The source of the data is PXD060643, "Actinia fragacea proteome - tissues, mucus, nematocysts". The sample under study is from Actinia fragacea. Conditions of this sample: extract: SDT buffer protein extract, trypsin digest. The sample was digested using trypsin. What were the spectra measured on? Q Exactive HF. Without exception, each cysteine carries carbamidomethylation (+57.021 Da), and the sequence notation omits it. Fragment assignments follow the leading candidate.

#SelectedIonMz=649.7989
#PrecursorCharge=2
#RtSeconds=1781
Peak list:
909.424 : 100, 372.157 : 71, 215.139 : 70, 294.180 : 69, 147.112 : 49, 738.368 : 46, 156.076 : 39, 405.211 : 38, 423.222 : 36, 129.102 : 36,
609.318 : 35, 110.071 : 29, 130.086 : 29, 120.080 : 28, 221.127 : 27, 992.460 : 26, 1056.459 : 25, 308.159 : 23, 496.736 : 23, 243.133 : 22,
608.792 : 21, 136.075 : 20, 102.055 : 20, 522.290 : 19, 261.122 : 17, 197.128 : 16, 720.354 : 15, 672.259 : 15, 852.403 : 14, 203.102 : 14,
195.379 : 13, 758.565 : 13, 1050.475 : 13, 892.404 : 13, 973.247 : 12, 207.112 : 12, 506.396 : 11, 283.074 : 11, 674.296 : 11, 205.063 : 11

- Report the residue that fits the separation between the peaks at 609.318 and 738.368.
  The match is glutamate (E): gap 129.050, residue mass 129.043.

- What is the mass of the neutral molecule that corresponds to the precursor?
  The m/z less the proton mass (1.00728), all multiplied by 2, is 1297.583 Da.

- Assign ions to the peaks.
  147.112 (y1), 294.180 (y2), 423.222 (y3), 522.290 (y4), 609.318 (y5), 738.368 (y6), 852.403 (y7), 909.424 (y8), 1056.459 (y9), 243.133 (b2), 129.102 (y1-H2O), 130.086 (y1-NH3), 405.211 (y3-H2O), 720.354 (y6-H2O), 892.404 (y8-NH3), 992.460 (y9-CH4SO), 372.157 (b3-H2O), 672.259 (b6-H2O), 102.055 (a1), 215.139 (a2), 205.063 (internal M[+15.9949]G), 120.080 (immonium F)

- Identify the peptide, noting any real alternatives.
  ELM[+15.9949]GNESVEFK
Confidence in the match: almost certain, 99%

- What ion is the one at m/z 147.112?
  For m/z 147.112, the assignment is y1: the last residue (K), charge 1+.

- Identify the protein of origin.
  Adseverin-like (LOC116296709, A0A6P8I6H3, Actinia tenebrosa), residues 103 to 113.

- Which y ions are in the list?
  y1, y2, y3, y4, y5, y6, y7, y8 and y9.